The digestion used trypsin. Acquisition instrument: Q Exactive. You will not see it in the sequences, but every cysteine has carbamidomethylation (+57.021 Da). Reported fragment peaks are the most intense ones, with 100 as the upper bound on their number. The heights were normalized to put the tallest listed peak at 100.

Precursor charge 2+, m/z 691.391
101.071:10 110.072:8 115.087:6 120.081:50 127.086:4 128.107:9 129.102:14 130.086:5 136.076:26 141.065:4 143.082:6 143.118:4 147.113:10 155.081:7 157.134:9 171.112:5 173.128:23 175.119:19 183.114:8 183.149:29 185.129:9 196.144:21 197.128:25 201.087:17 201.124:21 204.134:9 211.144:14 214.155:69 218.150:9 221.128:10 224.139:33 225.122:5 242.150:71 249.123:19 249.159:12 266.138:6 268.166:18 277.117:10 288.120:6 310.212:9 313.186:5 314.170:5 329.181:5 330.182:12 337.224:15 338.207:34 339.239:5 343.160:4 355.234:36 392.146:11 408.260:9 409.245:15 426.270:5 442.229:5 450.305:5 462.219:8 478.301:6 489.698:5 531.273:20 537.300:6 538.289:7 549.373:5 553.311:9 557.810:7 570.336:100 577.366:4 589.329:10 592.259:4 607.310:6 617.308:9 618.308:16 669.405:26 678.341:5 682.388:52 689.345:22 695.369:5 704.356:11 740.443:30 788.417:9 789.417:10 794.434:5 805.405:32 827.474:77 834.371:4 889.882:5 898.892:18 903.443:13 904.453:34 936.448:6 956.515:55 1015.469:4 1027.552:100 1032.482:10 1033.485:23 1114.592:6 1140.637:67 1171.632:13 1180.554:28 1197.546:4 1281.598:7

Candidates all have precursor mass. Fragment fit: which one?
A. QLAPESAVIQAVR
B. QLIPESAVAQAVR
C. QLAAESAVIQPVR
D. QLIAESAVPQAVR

Option D, QLIAESAVPQAVR. b and y ions with a match: 4 for A, 5 for B, 4 for C and 11 for D.

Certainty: 99%
Fragment annotation:
a1+	101.071
int. AV-CO	143.118
int. IA-CO	157.134
int. AV	171.112
y1+	175.119
int. IA	185.129
int. VP	197.128
int. AE	201.087
a2+	214.155
b2-H2O+	224.139
b2-NH3+	225.122
b2+	242.150
int. AVP	268.166
int. AES	288.120
int. IAE	314.170
b3-H2O+	337.224
b3-NH3+	338.207
b3+	355.234
b4-H2O+	408.260
b4-NH3+	409.245
b4+	426.270
b5-H2O+	537.300
b5-NH3+	538.289
y5-NH3+	553.311
y5+	570.336
y6+	669.405
prec-H2O++	682.388
b7-H2O+	695.369
y7+	740.443
b8-H2O+	794.434
y8+	827.474
y9+	956.515
y10+	1027.552
y11+	1140.637
Likely also present: VTFEDVAGVDEAK/2 at m/z 690.34, with y1+ 147.113, b2+ 201.124, y2+ 218.150, y4+ 462.219, b5+ 592.259, y6+ 618.308, y7+ 689.345, y8+ 788.417, y9+ 903.443, y10+ 1032.482, b10+ 1033.485